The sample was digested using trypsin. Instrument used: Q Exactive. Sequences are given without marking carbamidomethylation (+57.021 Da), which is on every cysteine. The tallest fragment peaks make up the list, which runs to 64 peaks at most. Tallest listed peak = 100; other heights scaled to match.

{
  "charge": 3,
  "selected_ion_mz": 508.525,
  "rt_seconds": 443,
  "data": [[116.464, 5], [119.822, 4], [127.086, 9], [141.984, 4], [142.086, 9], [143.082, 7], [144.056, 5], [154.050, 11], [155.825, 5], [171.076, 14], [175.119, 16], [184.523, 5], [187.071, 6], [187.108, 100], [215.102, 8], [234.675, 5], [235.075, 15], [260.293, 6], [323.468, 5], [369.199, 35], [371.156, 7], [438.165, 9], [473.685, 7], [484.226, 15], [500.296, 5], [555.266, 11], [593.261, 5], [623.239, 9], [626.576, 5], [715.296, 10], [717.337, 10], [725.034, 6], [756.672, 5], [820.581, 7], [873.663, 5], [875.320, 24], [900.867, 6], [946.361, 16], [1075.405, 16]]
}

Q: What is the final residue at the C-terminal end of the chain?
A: R = arginine.

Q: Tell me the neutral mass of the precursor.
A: 1522.553 Da. Working: subtract the proton mass 1.00728 from the m/z, then multiply by 3.

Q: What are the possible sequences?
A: DVSM(+15.99)EACCADGHR [0.99]

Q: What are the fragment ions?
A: 175.119 = y1, 187.071 = int. AD, 187.108 = a2, 215.102 = b2, 235.075 = int. SM(+15.99), 369.199 = y3, 438.165 = y7++, 473.685 = y8++, 484.226 = y4, 555.266 = y5, 715.296 = y6, 875.320 = y7, 946.361 = y8, 1075.405 = y9